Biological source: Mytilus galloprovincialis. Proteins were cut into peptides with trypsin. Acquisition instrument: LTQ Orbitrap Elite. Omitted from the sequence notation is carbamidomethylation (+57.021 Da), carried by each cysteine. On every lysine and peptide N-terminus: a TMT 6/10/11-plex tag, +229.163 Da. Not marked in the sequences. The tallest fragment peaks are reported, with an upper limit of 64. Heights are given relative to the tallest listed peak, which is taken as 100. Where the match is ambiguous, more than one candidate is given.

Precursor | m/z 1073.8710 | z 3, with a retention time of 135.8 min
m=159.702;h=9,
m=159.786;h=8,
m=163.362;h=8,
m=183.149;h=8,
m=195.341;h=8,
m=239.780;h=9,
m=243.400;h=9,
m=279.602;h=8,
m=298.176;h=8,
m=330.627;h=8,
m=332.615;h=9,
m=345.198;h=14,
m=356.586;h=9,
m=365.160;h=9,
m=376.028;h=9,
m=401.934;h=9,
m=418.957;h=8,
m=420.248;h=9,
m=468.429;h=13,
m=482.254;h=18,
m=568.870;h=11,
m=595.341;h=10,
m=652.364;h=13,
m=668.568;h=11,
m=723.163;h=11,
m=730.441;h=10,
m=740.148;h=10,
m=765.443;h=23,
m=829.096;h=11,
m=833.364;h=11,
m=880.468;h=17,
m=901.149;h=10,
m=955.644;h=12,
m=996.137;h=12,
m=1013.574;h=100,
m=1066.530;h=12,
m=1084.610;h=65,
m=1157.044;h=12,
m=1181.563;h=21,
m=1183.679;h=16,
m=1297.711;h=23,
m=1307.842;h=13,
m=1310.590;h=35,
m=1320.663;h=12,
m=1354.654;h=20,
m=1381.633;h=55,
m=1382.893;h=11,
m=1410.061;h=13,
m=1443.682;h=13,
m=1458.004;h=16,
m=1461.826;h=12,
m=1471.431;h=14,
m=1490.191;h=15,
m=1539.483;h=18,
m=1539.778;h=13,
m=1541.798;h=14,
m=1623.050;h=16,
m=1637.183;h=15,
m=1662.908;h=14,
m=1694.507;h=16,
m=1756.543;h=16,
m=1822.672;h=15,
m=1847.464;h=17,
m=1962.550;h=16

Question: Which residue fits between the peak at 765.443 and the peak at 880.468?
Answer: For a gap of 115.025, the match is aspartate (D), with residue mass 115.027.

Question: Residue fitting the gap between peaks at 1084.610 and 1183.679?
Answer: The spacing comes out at 99.069. That corresponds to valine (V), residue mass 99.068.

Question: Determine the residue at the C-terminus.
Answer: It is arginine (R).

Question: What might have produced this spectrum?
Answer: DHLGIDGEDEAPISEDNVAPSQATIIQR (99%)

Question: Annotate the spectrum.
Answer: b3(2+) 298.176 | b1 345.198 | b2 482.254 | b3 595.341 | b4 652.364 | b5 765.443 | b6 880.468 | y9 1013.574 | b8 1066.530 | y10 1084.610 | b9 1181.563 | y11 1183.679 | y12 1297.711 | b10 1310.590 | b11 1381.633 | y14 1541.798

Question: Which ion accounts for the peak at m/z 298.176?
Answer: m/z 298.176 is assigned as b3(2+), that is, the first 3 residues (DHL), charge 2+.

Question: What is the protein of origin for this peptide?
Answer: Talin (MGAL_10B081162, A0A8B6F0P5), residues 413 to 440.